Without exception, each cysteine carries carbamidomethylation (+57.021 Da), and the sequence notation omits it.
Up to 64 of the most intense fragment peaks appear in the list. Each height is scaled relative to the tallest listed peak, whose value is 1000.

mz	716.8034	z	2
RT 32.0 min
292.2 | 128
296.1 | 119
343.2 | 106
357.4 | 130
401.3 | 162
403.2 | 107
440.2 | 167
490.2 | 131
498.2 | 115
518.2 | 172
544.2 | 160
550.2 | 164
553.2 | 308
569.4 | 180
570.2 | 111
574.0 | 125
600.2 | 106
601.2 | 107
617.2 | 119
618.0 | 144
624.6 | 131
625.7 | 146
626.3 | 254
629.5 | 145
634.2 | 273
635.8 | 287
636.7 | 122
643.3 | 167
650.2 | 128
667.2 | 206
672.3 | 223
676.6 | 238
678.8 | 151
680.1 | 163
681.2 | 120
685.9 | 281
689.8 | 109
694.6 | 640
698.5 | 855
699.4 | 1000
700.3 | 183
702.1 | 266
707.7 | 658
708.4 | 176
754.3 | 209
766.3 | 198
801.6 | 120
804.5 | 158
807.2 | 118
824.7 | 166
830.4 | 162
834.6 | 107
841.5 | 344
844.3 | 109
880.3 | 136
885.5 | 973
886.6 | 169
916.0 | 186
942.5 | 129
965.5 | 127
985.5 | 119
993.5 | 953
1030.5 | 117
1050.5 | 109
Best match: ISCSGSSSNIGSNY
Chance of being right: 99%
Elemental formula: C56H89N17O25S | Error: -1.0 ppm | Matched intensity: 25% | Bond coverage: 8 of 13 | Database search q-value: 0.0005 | Neutral mass: 1431.592 Da
What each peak is: [(296.1, "y2"), (343.2, "b3-H2O"), (440.2, "y4"), (553.2, "y5"), (667.2, "y6"), (707.7, "precursor-H2O(2+)"), (754.3, "y7"), (766.3, "b8"), (841.5, "y8"), (880.3, "b9"), (985.5, "y10"), (993.5, "b10"), (1050.5, "b11")]

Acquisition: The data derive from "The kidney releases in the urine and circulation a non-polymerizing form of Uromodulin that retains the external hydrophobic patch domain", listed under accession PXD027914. The sample comes from Homo sapiens. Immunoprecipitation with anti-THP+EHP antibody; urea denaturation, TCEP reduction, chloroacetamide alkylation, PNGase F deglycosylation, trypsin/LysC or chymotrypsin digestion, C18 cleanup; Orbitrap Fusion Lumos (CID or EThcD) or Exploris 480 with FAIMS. The sample: method: Orbitrap Fusion Lumos, chymotrypsin digest, CID. Digestion: chymotrypsin. Dissociation method: CID. Fragments were measured at unit resolution, so match them within 0.5 m/z.